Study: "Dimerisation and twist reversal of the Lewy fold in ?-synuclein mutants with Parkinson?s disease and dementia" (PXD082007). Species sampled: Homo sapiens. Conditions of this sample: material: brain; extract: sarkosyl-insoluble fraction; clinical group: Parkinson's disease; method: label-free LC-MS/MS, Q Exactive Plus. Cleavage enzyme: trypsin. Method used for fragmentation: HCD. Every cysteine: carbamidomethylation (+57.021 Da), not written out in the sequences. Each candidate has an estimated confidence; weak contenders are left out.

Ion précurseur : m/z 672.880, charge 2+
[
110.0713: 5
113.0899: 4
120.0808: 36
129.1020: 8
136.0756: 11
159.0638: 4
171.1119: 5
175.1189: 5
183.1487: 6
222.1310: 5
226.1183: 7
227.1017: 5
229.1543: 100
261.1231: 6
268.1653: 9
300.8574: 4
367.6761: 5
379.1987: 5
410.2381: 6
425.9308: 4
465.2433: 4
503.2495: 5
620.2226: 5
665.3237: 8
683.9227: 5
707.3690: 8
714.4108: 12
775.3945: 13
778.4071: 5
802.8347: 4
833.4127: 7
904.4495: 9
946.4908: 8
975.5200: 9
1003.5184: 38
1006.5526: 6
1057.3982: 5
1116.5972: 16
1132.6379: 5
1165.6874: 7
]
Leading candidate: LGPAAEIDHVIPL 99%
Intensity explained: 51%
Backbone bonds with an ion: 7 of 12
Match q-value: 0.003
Source protein: Kalirin (KALRN, O60229)
Protein positions: 1039-1051
Protein's organism: Homo sapiens
Observed mass: 1343.745 Da
Termini: one end was not made by the enzyme
Order taken from the database: L1-G2, E6-H9, P12-L13
Identified fragments:
[
110.0713: 5 <imm(H)>
113.0899: 4 <unknown>
120.0808: 36 <unknown>
129.1020: 8 <unknown>
136.0756: 11 <unknown>
159.0638: 4 <unknown>
171.1119: 5 <b2>
175.1189: 5 <unknown>
183.1487: 6 <unknown>
222.1310: 5 <unknown>
226.1183: 7 <int(GPA)>
227.1017: 5 <unknown>
229.1543: 100 <y2>
261.1231: 6 <unknown>
268.1653: 9 <b3>
300.8574: 4 <unknown>
367.6761: 5 <unknown>
379.1987: 5 <unknown>
410.2381: 6 <b5>
425.9308: 4 <unknown>
465.2433: 4 <int(IDHV)>
503.2495: 5 <unknown>
620.2226: 5 <unknown>
665.3237: 8 <unknown>
683.9227: 5 <unknown>
707.3690: 8 <unknown>
714.4108: 12 <unknown>
775.3945: 13 <unknown>
778.4071: 5 <unknown>
802.8347: 4 <unknown>
833.4127: 7 <unknown>
904.4495: 9 <b9>
946.4908: 8 <unknown>
975.5200: 9 <a10>
1003.5184: 38 <b10>
1006.5526: 6 <y9>
1057.3982: 5 <unknown>
1116.5972: 16 <b11>
1132.6379: 5 <unknown>
1165.6874: 7 <unknown>
]